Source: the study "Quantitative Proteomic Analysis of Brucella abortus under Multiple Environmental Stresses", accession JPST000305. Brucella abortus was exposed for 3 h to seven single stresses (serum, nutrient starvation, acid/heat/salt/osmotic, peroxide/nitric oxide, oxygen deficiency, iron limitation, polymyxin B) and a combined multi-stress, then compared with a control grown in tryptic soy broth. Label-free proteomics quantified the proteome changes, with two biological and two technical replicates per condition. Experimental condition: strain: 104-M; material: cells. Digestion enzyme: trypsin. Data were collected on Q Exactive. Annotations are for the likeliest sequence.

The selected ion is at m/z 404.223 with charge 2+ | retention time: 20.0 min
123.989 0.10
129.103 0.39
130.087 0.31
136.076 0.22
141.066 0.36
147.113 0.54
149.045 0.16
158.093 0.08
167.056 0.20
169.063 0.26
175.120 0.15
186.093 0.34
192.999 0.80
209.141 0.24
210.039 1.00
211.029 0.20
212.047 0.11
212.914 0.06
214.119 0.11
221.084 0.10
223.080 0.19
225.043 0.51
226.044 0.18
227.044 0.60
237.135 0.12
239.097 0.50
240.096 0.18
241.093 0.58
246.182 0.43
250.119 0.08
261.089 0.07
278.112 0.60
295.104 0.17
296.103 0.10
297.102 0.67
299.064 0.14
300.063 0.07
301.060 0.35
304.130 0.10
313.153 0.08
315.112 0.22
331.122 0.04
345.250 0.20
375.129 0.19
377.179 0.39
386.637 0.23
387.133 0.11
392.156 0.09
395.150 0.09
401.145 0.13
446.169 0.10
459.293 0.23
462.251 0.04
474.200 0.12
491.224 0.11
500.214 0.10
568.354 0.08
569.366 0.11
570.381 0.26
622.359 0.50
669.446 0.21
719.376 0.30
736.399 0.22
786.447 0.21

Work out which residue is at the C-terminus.
Lysine (K).

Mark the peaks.
| m/z | ion |
|---|---|
| 147.11 | y1 |
| 622.36 | y5 |
| 246.18 | y2 |
| 129.10 | y1-H2O |
| 377.18 | int. YNV |
| 130.09 | y1-NH3 |
| 719.38 | y6-NH3 |
| 169.06 | b2-NH3 |
| 459.29 | y4 |
| 136.08 | Y immonium |
| 736.40 | y6 |
| 345.25 | y3 |
| 491.22 | int. NYNV |
| 446.17 | b4-NH3 |
| 392.16 | int. NYN |
| 158.09 | a2 |

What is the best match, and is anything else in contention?
1. ANYNVVK | 0.99

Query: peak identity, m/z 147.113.
The ion observed at m/z 147.113 is y1. It represents the last residue (K), charge 1+.

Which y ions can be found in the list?
y1, y2, y3, y4, y5 and y6.

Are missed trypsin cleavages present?
There are none.